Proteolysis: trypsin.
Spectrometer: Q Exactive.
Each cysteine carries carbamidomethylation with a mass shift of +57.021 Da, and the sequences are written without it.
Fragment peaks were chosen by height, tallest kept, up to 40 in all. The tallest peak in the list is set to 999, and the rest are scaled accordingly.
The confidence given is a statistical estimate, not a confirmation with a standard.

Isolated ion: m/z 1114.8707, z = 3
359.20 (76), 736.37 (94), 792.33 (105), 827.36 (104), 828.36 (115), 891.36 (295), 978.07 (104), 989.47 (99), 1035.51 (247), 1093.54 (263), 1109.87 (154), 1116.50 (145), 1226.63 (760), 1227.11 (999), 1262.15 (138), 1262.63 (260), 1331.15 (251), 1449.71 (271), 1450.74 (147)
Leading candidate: AAEYM[+15.9949]THAPLGSLNSVGGVATEINSVNYVSPR and a sodium ion in place of a proton (+21.982 Da), position not fixed by the fragments
Chance of being right: 40%
Precursor neutral mass: 3341.590 Da
Peak identities: 359.20 y3, 736.37 y13++, 891.36 b8, 1035.51 y9, 1093.54 p-CH4SO+++, 1226.63 y24++, 1262.15 y25++